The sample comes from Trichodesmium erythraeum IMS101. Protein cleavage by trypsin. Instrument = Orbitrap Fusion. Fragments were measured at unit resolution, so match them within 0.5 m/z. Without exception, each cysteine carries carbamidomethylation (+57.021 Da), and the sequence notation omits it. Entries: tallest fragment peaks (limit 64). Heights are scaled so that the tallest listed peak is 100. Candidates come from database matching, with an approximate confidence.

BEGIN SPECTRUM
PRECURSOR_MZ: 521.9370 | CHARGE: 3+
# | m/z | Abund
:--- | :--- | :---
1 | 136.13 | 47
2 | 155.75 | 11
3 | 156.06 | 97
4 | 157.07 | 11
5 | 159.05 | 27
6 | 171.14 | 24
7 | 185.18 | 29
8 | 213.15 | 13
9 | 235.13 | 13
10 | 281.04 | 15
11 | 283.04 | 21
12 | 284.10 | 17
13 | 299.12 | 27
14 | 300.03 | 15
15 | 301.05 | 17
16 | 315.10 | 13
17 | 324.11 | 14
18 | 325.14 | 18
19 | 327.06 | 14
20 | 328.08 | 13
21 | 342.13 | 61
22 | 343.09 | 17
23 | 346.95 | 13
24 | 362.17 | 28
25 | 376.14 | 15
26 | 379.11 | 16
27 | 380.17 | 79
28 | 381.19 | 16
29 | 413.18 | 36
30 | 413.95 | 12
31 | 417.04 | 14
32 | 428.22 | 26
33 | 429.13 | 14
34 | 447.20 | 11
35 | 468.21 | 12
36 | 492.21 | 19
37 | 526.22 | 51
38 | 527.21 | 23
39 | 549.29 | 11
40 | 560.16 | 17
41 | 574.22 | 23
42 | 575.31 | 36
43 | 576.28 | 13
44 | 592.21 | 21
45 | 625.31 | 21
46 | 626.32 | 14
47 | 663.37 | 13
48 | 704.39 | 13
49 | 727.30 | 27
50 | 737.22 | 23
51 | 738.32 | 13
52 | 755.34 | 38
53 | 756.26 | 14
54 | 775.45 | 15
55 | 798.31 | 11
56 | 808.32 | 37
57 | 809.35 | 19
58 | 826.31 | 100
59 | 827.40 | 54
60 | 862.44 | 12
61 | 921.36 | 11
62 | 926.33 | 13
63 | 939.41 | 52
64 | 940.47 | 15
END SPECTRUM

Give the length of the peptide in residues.
Number of residues: 13.

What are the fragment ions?
136.13	Imm-Y
156.06	y1
159.05	Imm-W
324.11	y2-H2O
342.13	y2
362.17	b3-H2O
380.17	b3
381.19	b3 M+1
413.18	y3
526.22	y4
527.21	y4 M+1
574.22	b5-H2O
592.21	b5
625.31	y5
755.34	b6
756.26	b6 M+1
808.32	b7-H2O
826.31	b7
827.40	b7 M+1
939.41	b8
940.47	b8 M+1

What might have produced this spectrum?
  EIHPDYALVLAWH (prob. 99%)

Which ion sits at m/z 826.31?
Assignment for m/z 826.31: b7, i.e. the first 7 residues (EIHPDYA), charge 1+.